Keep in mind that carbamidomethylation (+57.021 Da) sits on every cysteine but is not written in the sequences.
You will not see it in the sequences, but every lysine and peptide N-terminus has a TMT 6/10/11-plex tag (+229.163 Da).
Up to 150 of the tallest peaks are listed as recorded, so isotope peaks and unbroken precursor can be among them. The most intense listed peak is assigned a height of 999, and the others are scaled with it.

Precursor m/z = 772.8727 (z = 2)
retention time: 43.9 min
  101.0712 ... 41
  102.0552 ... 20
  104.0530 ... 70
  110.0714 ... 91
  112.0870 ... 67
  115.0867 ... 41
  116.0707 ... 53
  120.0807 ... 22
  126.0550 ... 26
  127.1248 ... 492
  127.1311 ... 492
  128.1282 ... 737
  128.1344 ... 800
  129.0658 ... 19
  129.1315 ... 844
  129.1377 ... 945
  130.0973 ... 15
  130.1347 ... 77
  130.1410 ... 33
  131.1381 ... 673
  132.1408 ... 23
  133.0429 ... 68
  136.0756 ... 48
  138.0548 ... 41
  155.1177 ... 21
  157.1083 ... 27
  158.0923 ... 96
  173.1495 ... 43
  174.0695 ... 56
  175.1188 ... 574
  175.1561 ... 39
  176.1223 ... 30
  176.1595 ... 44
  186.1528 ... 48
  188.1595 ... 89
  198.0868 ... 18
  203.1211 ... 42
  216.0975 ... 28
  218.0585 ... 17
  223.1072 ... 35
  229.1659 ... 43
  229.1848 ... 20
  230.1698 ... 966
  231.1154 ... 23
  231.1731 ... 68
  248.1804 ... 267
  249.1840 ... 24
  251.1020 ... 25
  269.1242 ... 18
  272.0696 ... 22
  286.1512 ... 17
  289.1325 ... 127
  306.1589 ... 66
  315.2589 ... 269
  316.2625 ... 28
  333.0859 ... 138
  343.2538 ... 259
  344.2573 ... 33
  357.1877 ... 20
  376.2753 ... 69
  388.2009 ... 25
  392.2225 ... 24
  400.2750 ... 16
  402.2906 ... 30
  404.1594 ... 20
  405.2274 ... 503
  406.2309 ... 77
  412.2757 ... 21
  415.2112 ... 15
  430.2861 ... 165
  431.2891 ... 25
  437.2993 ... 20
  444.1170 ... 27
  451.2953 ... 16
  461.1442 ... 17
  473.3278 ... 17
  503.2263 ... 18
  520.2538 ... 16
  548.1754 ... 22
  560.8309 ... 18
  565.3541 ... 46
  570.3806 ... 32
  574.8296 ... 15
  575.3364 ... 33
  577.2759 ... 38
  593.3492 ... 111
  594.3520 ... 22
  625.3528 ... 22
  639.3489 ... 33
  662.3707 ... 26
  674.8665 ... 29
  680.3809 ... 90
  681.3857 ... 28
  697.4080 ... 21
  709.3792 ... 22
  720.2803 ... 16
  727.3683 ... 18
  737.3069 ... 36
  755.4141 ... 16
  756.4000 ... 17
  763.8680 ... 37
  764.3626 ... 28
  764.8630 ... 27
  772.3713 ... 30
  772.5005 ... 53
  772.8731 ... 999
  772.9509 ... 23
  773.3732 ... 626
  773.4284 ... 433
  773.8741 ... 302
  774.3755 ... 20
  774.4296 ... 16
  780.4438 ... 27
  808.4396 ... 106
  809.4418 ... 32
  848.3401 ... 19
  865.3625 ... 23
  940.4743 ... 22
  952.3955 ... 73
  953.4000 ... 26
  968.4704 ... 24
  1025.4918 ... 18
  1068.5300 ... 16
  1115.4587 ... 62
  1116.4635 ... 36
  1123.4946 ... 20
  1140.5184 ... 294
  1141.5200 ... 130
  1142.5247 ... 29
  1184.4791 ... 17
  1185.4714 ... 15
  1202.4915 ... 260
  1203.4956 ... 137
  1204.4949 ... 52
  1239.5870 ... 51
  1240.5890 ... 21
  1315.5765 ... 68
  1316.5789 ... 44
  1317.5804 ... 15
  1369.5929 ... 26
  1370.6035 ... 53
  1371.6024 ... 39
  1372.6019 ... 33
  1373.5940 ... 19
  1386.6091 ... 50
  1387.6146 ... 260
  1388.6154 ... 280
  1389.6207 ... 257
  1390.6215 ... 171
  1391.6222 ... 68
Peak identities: 175.1188 (y1+ +R), 306.1589 (y2+ +M), 405.2274 (y3+ +V), 520.2538 (y4+ +D), 577.2759 (y5+ +G), 737.3069 (y6+ +C), 865.3625 (y7+ +Q), 952.3955 (y8+ +S), 1115.4587 (y9+ +Y), 1202.4915 (y10+ +S), 343.2538 (b1+ +I), 430.2861 (b2+ +S), 593.3492 (b3+ +Y), 680.3809 (b4+ +S), 808.4396 (b5+ +Q), 968.4704 (b6+ +C), 1025.4918 (b7+ +G), 1140.5184 (b8+ +D), 1239.5870 (b9+ +V), 157.1083 (y1-H2O+), 158.0923 (y1-NH3+), 289.1325 (y2-NH3+), 388.2009 (y3-NH3+), 503.2263 (y4-NH3+), 720.2803 (y6-NH3+), 848.3401 (y7-NH3+), 1184.4791 (y10-H2O+), 412.2757 (b2-H2O+), 575.3364 (b3-H2O+), 662.3707 (b4-H2O+), 1123.4946 (b8-NH3+), 315.2589 (a1+), 402.2906 (a2+), 565.3541 (a3+), 780.4438 (a5+), 940.4743 (a6+), 763.8680 (parent-H2O++), 772.8731 (parent++), 198.0868 (internal-SQ-H2O), 203.1211 (internal-VM-CO), 216.0975 (internal-SQ), 218.0585 (internal-CG), 223.1072 (internal-SY-CO), 231.1154 (internal-VM), 251.1020 (internal-SY), 333.0859 (internal-CGD), 461.1442 (internal-QCGD), 101.0712 (imm. Q), 104.0530 (imm. M), 112.0870 (imm. R-NH3), 133.0429 (imm. C(cam)), 136.0756 (imm. Y), 230.1698 (cleaved tag), 127.1248 (reporter ion), 127.1311 (reporter ion), 128.1282 (reporter ion), 128.1344 (reporter ion), 129.1315 (reporter ion), 129.1377 (reporter ion), 130.1347 (reporter ion), 130.1410 (reporter ion), 131.1381 (reporter ion), 132.1408 (reporter ion isotope), 176.1223 (y1+ isotope), 231.1731 (cleaved tag isotope), 316.2625 (a1+ isotope), 344.2573 (b1+ isotope), 406.2309 (y3+ isotope), 431.2891 (b2+ isotope), 594.3520 (b3+ isotope), 681.3857 (b4+ isotope), 764.3626 (parent-H2O++ isotope), 764.8630 (parent-H2O++ 2nd isotope), 773.3732 (parent++ isotope), 773.8741 (parent++ 2nd isotope), 774.3755 (parent++ 3rd isotope), 809.4418 (b5+ isotope), 953.4000 (y8+ isotope), 1116.4635 (y9+ isotope), 1141.5200 (b8+ isotope), 1142.5247 (b8+ 2nd isotope), 1203.4956 (y10+ isotope), 1204.4949 (y10+ 2nd isotope), 1240.5890 (b9+ isotope)
Best hit: ISYSQCGDVMR 99%
Mods: only the fixed ones
Precursor mass error: -1.1 ppm
From protein: EF-hand domain-containing protein (zgc:153867, I3K290)
Residues: 83-93
Organism: Oreochromis niloticus
Measured neutral mass: 1543.731 Da
Residues whose order the peaks leave open: none

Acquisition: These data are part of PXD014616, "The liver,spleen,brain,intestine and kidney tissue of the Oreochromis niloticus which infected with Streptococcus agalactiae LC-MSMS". The analysed material came from Oreochromis niloticus niloticus. Sample conditions: fraction: 10. Protease used: trypsin. Tandem mass spectra were obtained on Q Exactive by means of HCD fragmentation.